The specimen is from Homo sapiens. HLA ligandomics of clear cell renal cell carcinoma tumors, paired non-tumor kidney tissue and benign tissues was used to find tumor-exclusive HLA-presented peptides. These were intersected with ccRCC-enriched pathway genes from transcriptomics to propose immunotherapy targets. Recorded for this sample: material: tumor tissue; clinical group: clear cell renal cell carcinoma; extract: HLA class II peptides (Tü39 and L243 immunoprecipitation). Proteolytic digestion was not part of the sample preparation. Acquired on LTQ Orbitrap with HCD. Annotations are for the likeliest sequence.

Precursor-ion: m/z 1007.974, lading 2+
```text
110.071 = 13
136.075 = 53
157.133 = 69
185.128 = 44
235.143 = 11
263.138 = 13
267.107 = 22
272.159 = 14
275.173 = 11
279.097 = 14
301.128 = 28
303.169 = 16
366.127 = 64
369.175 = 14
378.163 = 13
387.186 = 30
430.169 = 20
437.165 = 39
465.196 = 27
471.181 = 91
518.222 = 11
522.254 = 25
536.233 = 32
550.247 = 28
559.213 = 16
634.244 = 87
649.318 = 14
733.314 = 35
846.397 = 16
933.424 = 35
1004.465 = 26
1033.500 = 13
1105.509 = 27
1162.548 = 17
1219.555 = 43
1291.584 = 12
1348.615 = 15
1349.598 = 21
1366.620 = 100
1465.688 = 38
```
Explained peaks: 110.071 H immonium | 136.075 Y immonium | 157.133 a2 | 185.128 b2 | 235.143 internal YV-CO | 263.138 internal YV | 267.107 internal HE | 272.159 b3 | 279.097 internal DY | 301.128 internal YH | 366.127 internal SDY | 369.175 b4-H2O | 378.163 internal DYV | 387.186 b4 | 430.169 internal YHE | 465.196 internal SDYV | 471.181 y4 | 522.254 a5 | 550.247 b5 | 559.213 internal YHEE | 634.244 y5 | 649.318 b6 | 733.314 y6 | 846.397 y7 | 933.424 y8 | 1004.465 y9 | 1105.509 y10 | 1219.555 y11 | 1348.615 y12-H2O | 1349.598 y12-NH3 | 1366.620 y12 | 1465.688 y13
Peptide call: AISDYVFNTASLVYHEEG (99%)
Modified residues: none
Share of listed intensity explained: 88%
Cleavages seen: 13 of 17
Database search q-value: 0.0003
Neutral mass: 2013.933 Da
Order taken from the database: A1-I2, H15-G18